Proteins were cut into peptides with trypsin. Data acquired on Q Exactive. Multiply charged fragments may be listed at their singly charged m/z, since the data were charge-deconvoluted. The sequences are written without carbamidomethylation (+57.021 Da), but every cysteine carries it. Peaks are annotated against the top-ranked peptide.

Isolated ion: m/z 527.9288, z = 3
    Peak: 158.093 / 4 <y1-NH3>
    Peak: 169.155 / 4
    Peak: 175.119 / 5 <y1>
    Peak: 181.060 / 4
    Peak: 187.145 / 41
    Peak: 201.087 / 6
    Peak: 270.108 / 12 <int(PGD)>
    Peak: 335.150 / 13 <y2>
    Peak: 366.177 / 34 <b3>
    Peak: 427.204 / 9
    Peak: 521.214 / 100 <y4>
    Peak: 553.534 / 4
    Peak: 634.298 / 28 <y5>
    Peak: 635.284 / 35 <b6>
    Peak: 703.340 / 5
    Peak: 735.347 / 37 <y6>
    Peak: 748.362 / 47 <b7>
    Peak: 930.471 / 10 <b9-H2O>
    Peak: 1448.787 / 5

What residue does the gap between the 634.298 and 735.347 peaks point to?
It works out to 101.049, which fits threonine (T) (residue mass 101.048).

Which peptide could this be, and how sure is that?
DIHPGDLVTIGECR
Conf.: 0.99

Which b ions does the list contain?
b3, b6 and b7.